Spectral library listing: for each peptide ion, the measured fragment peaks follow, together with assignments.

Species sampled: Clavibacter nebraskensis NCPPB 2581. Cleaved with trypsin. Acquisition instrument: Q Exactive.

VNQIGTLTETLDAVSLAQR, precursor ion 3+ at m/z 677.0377
175.118 10 y1 | 291.043 32 | 303.178 12 y2
314.084 10 | 342.177 68 b3 | 356.192 10 int(NQI)
374.214 69 y3 | 386.018 392 | 414.219 12
426.049 315 | 442.196 11 | 444.065 11
455.261 22 b4 | 460.287 13 | 487.296 75 y4
539.289 17 | 560.258 24 | 574.328 618 y5
673.398 417 y6 | 700.925 31 | 709.395 53 b7-17
726.413 72 b7 | 744.435 346 y7 | 859.458 1000 y8
956.496 56 b9 | 972.544 116 y9 | 1039.534 116 b10-18
1052.321 53 | 1073.587 191 y10 | 1163.366 58
Confidence in the match: secure, 99%

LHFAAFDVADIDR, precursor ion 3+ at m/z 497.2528
110.071 13 imm(H) | 120.081 75 imm(F) | 129.102 28
158.092 11 y1-17 | 160.042 21 | 171.064 12
175.119 106 y1 | 201.123 19 | 217.087 16
251.050 19 | 251.149 94 b2 | 262.140 43
273.116 40 y2-17 | 274.052 33 | 290.146 128 y2
290.834 26 | 340.479 28 | 341.787 31
398.218 214 b3 | 403.230 218 y3 | 469.258 70 b4
518.255 728 y4 | 528.581 57 | 540.289 276 b5
589.290 1000 y5 | 665.321 107 | 688.358 101 y6
766.360 144 | 802.381 964 b7 | 827.365 158
1104.561 305
Confidence in the match: secure, 99%